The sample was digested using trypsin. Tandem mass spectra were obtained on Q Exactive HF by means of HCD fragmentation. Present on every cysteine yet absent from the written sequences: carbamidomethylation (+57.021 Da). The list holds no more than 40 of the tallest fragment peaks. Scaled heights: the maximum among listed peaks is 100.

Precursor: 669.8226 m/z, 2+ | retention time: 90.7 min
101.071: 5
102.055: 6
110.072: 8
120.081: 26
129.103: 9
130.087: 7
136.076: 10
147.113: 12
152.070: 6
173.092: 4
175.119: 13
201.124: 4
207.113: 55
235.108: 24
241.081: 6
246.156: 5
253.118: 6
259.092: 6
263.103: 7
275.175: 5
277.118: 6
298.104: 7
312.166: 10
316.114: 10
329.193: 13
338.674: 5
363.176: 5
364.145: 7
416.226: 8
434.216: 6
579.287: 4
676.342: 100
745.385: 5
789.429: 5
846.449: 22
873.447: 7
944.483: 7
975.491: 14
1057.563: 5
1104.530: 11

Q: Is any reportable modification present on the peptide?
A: No modifications to list.

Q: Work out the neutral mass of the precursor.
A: Evaluating 2 × (m/z − 1.00728) gives 1337.631 Da.

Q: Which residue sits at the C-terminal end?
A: Arginine, R.

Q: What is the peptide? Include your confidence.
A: SFEEGLPYSPGR
Confidence: 0.99
Other possibilities: none close

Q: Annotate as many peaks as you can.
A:
- 175.119: y1
- 329.193: y3
- 416.226: y4
- 579.287: y5
- 676.342: y6
- 338.674: y6(2+)
- 789.429: y7
- 846.449: y8
- 975.491: y9
- 1104.530: y10
- 235.108: b2
- 312.166: y3-NH3
- 207.113: a2
- 241.081: internal-EE-H2O
- 259.092: internal-EE
- 277.118: internal-FE
- 298.104: internal-EEG-H2O
- 316.114: internal-EEG
- 102.055: imm(E)
- 120.081: imm(F)
- 136.076: imm(Y)

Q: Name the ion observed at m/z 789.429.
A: m/z: 789.429 | Ion: y7 | Description: the last 7 residues (LPYSPGR), charge 1+